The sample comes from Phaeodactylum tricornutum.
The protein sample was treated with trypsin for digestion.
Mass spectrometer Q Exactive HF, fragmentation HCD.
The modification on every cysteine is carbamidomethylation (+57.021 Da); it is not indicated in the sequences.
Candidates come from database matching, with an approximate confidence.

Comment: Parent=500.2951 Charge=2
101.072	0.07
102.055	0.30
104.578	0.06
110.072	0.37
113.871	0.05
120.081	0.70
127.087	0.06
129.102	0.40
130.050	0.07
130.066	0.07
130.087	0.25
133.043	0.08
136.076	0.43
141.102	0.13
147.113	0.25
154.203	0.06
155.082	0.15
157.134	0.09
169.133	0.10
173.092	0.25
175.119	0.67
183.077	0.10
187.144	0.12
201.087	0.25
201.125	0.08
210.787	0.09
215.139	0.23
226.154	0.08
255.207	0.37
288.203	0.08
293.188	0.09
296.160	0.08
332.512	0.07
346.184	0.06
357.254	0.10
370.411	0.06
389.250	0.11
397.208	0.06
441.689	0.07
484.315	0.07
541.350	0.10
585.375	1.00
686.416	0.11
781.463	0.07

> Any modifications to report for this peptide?
No reportable modification.

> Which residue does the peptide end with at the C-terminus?
Arginine [R].

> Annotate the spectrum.
  102.06 a1+
  173.09 a2+
  175.12 y1+
  183.08 b2-H2O+
  201.09 b2+
  288.20 y2+
  293.19 y5++
  296.16 b3-H2O+
  389.25 y3+
  397.21 b4-H2O+
  585.38 y5+
  686.42 y6+

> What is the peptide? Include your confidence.
EALTPVTLR, probability 99%

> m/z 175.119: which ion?
m/z 175.119, ion y1+, the last residue (R), charge 1+.

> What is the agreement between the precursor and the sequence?
Theory gives m/z 500.2953; the error is then -0.4 ppm.

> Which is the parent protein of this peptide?
isoleucine--tRNA ligase (PHATRDRAFT_17198, B7FRF4), residues 175 to 183.